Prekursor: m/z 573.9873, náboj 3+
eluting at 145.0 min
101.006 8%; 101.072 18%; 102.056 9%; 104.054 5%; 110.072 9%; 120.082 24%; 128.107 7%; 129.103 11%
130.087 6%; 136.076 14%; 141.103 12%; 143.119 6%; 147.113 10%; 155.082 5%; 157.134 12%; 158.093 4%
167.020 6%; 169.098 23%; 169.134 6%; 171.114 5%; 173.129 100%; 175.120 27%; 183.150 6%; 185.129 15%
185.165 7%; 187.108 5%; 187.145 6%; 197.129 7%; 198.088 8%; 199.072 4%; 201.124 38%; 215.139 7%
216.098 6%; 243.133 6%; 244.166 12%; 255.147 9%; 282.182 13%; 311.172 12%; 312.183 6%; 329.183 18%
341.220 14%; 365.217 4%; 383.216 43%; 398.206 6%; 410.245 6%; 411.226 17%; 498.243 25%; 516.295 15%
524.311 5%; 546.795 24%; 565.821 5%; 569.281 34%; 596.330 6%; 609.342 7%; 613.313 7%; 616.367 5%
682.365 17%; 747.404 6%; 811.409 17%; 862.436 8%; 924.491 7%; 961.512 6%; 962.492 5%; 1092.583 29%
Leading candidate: SIQSIVPALEIAN[Deamidated]AHR (99%)
Chemical formula: C75H126N22O24 | Precursor error: +5.0 ppm | Share of listed intensity explained: 70% | Backbone bonds with an ion: 11 of 15 | From protein: 60 kDa heat shock protein, mitochondrial (HSPD1, P10809) | Position in protein: 253-268 | Taxon: Homo sapiens | Residues whose order the peaks leave open: S1-I2, S4-I5, P7-A8, A14-H15
What each peak is:
101.006 8% <none>; 101.072 18% <immonium Q>; 102.056 9% <immonium E>; 104.054 5% <none>; 110.072 9% <immonium H>; 120.082 24% <none>; 128.107 7% <none>; 129.103 11% <none>
130.087 6% <none>; 136.076 14% <none>; 141.103 12% <PA-CO internal>; 143.119 6% <none>; 147.113 10% <none>; 155.082 5% <none>; 157.134 12% <AL-CO internal>; 158.093 4% <y1-NH3>
167.020 6% <none>; 169.098 23% <PA internal>; 169.134 6% <VP-CO internal>; 171.114 5% <none>; 173.129 100% <a2>; 175.120 27% <y1>; 183.150 6% <none>; 185.129 15% <AL internal>
185.165 7% <none>; 187.108 5% <none>; 187.145 6% <none>; 197.129 7% <VP internal>; 198.088 8% <QS-H2O internal>; 199.072 4% <none>; 201.124 38% <b2>; 215.139 7% <LE-CO internal>
216.098 6% <QS internal>; 243.133 6% <LE internal>; 244.166 12% <none>; 255.147 9% <none>; 282.182 13% <PAL internal>; 311.172 12% <b3-H2O>; 312.183 6% <none>; 329.183 18% <b3>
341.220 14% <none>; 365.217 4% <none>; 383.216 43% <y3>; 398.206 6% <b4-H2O>; 410.245 6% <none>; 411.226 17% <PALE internal>; 498.243 25% <y4>; 516.295 15% <none>
524.311 5% <PALEI internal>; 546.795 24% <y10²⁺>; 565.821 5% <none>; 569.281 34% <y5>; 596.330 6% <y11²⁺>; 609.342 7% <none>; 613.313 7% <none>; 616.367 5% <none>
682.365 17% <y6>; 747.404 6% <none>; 811.409 17% <y7>; 862.436 8% <none>; 924.491 7% <y8>; 961.512 6% <none>; 962.492 5% <none>; 1092.583 29% <y10>

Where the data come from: Species: Homo sapiens. Experimental condition: method: Q Exactive, LC-MS/MS. Fragmentation was carried out by HCD.